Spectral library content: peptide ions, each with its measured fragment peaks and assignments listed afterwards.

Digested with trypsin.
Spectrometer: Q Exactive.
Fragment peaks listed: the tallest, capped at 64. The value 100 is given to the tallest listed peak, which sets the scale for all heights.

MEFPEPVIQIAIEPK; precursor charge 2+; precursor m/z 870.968
120.081 31 Imm-F
129.103 24 y1-H2O
136.076 16
147.113 12 y1
169.097 10
169.133 9 int PV-CO
175.119 14
178.053 9
197.129 11 int PV
199.108 25 int PE-CO
210.026 26
212.104 9
213.088 18
215.140 8
227.104 44 int PE
233.097 32 a2
242.151 8 int IQ
244.166 40 y2
245.128 9 int FP
261.091 100 b2
276.167 33
326.171 14 int EPV
341.186 6
355.199 14 y3-H2O
369.177 9
374.171 17 int EFP
408.160 20 b3
438.273 9 int PVIQ
487.731 15
554.345 34 y10++
557.333 11 y5
563.243 17
622.395 9 int PVIQIA
639.306 9
667.393 13 y12++
670.424 7 y6
734.302 9
735.483 9
740.927 16 y13++
741.430 16 y13++ iso1
763.358 10
798.477 12 y7
815.373 10
848.948 8
849.473 9
864.523 11
911.555 15 y8
961.489 13
974.457 83
977.487 9
999.491 9
1063.452 16
1070.534 18
1071.516 9 b9
1075.507 19
1090.638 8
1107.682 68 y10
1119.596 8
1169.587 18
1211.648 7
1236.726 11 y11
1237.703 11
1333.780 38 y12
1369.725 9
How sure: confident, 99%

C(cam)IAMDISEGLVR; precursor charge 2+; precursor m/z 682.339
101.072 2
104.053 1 Imm-M
120.082 3
129.103 2
130.086 1
133.044 8 a1
136.076 3
147.114 3
155.119 5
161.039 3
171.150 1
175.120 7 y1
178.054 2
183.114 6 int IS-H2O
201.106 2
201.124 3 int IS
210.026 3
220.927 1
228.117 2
229.101 4
239.095 1
246.128 100 a2
249.125 2
274.123 36 b2
277.119 1
318.114 2 int AMD
327.149 2 b3-H2O
328.133 2
345.161 28 b3
405.178 1
444.296 7 y4
476.204 1 b4
515.333 1
573.339 2 y5
591.231 3 b5
660.371 19 y6
673.338 3 p-H2O++
704.299 2
726.320 1
745.390 1
746.388 2
747.840 1
761.833 3
773.456 19 y7
804.378 1
809.390 2
818.374 2
844.456 2
845.459 3
888.483 29 y8
958.538 2
1019.523 29 y9
1072.555 2 y10-H2O
1090.561 78 y10
1203.644 2 y11
How sure: confident, 99%

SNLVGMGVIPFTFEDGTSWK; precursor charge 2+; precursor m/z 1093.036
202.083 29 b2
210.026 6
219.114 9
249.160 2
287.173 4 a3
315.168 35 b3
317.165 2
332.198 13
333.197 2 y2
345.160 5 int VGMG
369.215 4
372.190 2
414.235 7 b4
426.236 2
430.252 2
436.221 4
452.256 6
453.251 2 b5-H2O
454.231 4 b5-NH3
495.262 4
509.276 2
578.297 14 y5
585.274 2 b6-NH3
602.301 5 b6
624.283 2
641.315 2 b7-H2O
642.296 6 b7-NH3
659.323 7 b7
693.321 8 y6
723.351 4
730.395 4 a8
737.321 2 int PFTFED
740.378 5 b8-H2O
741.364 10 b8-NH3
758.388 11 b8
822.372 6 y7
854.456 2 b9-NH3
871.476 2 b9
877.383 5
895.382 2
946.404 2
964.423 2
969.431 7 y8
1026.570 4
1070.480 7 y9
1175.649 4
1217.551 4 y10
1296.597 9 y11-H2O
1305.649 4
1306.636 2
1314.606 100 y11
1335.187 2
1343.718 4
1427.689 31 y12
1512.767 2
1513.806 2
1526.759 5 y13
1583.780 26 y14
1625.844 4
1626.875 2
1714.816 6 y15
1739.958 2
1771.842 26 y16
1870.917 4 y17
How sure: confident, 99%

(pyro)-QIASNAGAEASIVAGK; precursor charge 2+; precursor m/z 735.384
129.066 4 int AG
129.103 14 y1-H2O
131.082 17 int AS-CO
136.076 5
147.114 14 y1
156.078 6
159.077 19 int AS
160.042 5
161.010 5
175.120 5
176.020 5
178.054 23
184.073 7 int SN-H2O
194.032 14
197.129 9 a2
202.084 16 int SN
204.135 35 y2
204.151 4
210.026 86
212.022 8
212.042 14
241.997 4
255.109 6 int ASN-H2O
268.167 14 a3
273.120 23 int ASN
275.172 57 y3
284.161 7
296.162 56 b3
313.989 4
355.200 6 a4
365.184 15 b4-H2O
374.240 40 y4
377.184 5
383.193 20 b4
384.151 5
387.182 5
434.203 6
443.193 16
476.252 7
479.225 16 b5-H2O
487.326 8 y5
497.237 7 b5
511.251 8
550.264 7 b6-H2O
568.275 87 b6
574.358 21 y6
608.269 8 b7-NH3
625.301 11 b7
645.396 30 y7
696.328 7 b8
699.363 5
702.352 15
726.875 5 p-NH3++
774.437 49 y8
845.478 24 y9
884.479 7 y10-H2O
902.496 100 y10
973.542 47 y11
974.532 6
981.525 19
1027.503 8
1056.551 14
1084.533 6
1087.559 15
How sure: confident, 99%

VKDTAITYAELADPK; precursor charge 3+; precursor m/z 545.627
120.081 3
129.103 25 y1-H2O
130.086 4 y1-NH3
136.077 65 Imm-Y
147.114 8 y1
173.093 4 int TA
178.054 4
184.041 3
187.145 4 int IT-CO
197.129 5 int IT-H2O
200.016 10
201.088 8 int AE
207.114 6 int YA-CO
210.026 23
211.010 6
215.141 4 int IT
226.156 10 y2-H2O
234.024 4
235.109 4 int YA
235.969 4
237.123 12 int TY-CO
244.167 100 y2
249.990 4
265.120 5 int TY
268.001 3
270.110 4 int DTA-H2O
281.961 4
288.121 5 int DTA
296.926 14
300.158 4 int LAD
303.038 5
314.173 4 int AEL
315.888 3
343.202 3 b3
359.192 6 y3
401.208 3 int DTAI
403.913 5
430.233 10 y4
467.908 3
475.304 3
515.287 12 b5
529.303 4
543.317 17 y5
560.301 4
598.326 5
604.345 5
616.339 4
628.367 14 b6
663.304 4
672.360 25 y6
673.372 9
711.414 9 b7-H2O
717.429 5
719.390 4
720.387 7
729.418 13 b7
743.398 30 y7
846.474 4
892.483 7 b8
906.462 10 y8
917.477 4
963.524 3 b9
1007.506 6 y9
1092.565 4 b10
How sure: confident, 99%